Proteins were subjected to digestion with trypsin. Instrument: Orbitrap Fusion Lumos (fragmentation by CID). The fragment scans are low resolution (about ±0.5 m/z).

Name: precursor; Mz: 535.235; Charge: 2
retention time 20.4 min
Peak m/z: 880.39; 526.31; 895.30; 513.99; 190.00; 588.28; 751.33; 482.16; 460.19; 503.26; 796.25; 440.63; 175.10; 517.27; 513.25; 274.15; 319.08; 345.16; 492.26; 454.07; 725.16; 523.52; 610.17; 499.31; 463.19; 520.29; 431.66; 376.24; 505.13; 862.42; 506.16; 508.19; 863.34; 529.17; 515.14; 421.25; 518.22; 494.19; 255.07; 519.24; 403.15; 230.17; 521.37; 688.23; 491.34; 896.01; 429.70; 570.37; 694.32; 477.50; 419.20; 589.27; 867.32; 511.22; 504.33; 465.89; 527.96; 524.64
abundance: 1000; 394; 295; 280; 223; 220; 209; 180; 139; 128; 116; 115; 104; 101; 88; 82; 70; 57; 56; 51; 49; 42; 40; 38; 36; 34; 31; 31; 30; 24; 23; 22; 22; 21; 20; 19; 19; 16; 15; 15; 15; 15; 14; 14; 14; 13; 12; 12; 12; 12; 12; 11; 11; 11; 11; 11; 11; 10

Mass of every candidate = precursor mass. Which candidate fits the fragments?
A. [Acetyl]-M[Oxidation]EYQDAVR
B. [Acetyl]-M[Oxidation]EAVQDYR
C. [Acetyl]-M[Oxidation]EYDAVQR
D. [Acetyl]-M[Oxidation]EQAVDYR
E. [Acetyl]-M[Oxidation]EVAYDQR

Result: A, [Acetyl]-M[Oxidation]EYQDAVR. Counting the matched b and y ions gives 17 for A, 8 for B, 10 for C, 9 for D and 8 for E.

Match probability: 99%
Matched peaks:
y1 175.10
b1 190.00
y2 274.15
b2 319.08
y3 345.16
y6(2+) 376.24
y7-H2O(2+) 431.66
y7(2+) 440.63
a3 454.07
y4 460.19
b3 482.16
prec-H2O(2+) 526.31
y5 588.28
y5+i 589.27
b4 610.17
b5 725.16
y6 751.33
b6 796.25
y7-H2O 862.42
y7 880.39
b7 895.30